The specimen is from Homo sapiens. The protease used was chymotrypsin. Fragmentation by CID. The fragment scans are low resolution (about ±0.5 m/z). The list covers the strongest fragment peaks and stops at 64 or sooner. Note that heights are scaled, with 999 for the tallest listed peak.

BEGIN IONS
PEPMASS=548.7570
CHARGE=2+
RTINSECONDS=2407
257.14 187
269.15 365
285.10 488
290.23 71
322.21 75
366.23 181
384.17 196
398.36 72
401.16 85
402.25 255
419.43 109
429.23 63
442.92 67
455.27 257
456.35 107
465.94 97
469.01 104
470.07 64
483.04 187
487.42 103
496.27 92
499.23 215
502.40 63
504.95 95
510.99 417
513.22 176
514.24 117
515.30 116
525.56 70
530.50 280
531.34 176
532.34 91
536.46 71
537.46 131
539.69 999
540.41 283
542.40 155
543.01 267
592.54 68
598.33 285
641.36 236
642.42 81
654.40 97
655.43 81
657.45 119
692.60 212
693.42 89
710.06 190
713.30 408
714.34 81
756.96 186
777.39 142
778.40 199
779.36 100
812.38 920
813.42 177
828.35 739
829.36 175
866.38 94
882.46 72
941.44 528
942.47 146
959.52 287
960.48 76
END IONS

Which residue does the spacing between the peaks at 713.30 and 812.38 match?
That is a gap of 99.08, so it matches valine (V) (residue mass 99.07).

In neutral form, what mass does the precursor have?
Taking the proton mass 1.00728 off the m/z and then multiplying by 2 gives 1095.499 Da.

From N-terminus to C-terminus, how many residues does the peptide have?
9 residues in total.

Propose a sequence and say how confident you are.
HFVDVDDLH (99%)

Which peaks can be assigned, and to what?
a2 at 257.14; y2 at 269.15; b2 at 285.10; b3-H2O at 366.23; y3 or b3 at 384.17; y4 or b4 at 499.23; prec-H2O²⁺ at 539.69; b5 or y5 at 598.33; y6 at 713.30; y6 iso1 at 714.34; y7 at 812.38; y7 iso1 at 813.42; b7 at 828.35; b7 iso1 at 829.36; b8 at 941.44; b8 iso1 at 942.47; y8 at 959.52; y8 iso1 at 960.48

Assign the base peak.
You are looking at prec-H2O²⁺ at m/z 539.69, which corresponds to the whole peptide after loss of water.

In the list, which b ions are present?
b2, b7 and b8.

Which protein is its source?
von Willebrand factor A domain-containing protein 1 (VWA1, Q6PCB0), residues 191 to 199.